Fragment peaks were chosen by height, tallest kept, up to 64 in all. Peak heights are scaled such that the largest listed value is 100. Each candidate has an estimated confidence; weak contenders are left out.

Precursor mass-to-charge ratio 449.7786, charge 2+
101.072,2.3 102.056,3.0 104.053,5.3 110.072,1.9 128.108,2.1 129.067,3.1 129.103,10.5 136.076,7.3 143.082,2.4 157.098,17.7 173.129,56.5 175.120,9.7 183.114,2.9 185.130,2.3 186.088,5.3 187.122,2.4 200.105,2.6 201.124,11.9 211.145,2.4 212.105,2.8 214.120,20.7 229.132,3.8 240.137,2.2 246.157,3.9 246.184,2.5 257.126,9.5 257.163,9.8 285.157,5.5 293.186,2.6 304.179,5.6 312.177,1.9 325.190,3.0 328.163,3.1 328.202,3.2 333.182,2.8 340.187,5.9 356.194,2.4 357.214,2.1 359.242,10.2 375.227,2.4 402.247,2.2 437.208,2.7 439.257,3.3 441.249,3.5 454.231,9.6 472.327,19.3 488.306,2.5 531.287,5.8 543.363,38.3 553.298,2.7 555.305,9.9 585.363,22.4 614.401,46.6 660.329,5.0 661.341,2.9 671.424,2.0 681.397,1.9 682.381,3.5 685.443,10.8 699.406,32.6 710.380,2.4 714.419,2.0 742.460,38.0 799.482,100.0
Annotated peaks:
- 175.12: y1 +R
- 246.16: y2 +A
- 359.24: y3 +L
- 472.33: y4 +L
- 543.36: y5 +A
- 614.40: y6 +A
- 685.44: y7 +A
- 742.46: y8 +G
- 799.48: y9 +G
- 157.10: b2 +VG
- 214.12: b3 +G
- 285.16: b4 +A
- 356.19: b5 +A
- 229.13: y2-17
- 129.10: a2
- 257.16: a4
- 328.20: a5
- 101.07: int GA-28
- 129.07: int GA
- 143.08: int AA
- 185.13: int AL
- 186.09: int GGA
- 200.11: int GAA
- 257.13: int GGAA
Ranked matches:
* VGGAAALLAR	moderate
* VGGAAALIAR	very weak
I/L variants: identical fragment masses.

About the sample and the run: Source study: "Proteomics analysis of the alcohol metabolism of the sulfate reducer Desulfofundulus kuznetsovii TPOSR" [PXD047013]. Material from Desulfofundulus sp. TPOSR was analysed. Conditions of this sample: strain: TPOSR (DSM 110707); genome: GCF_011393055.1; material: cells; treatment: lactate (20 mM) as electron donor; time: mid-exponential phase. For digestion, trypsin was used. Acquired on Orbitrap Exploris 480 with HCD.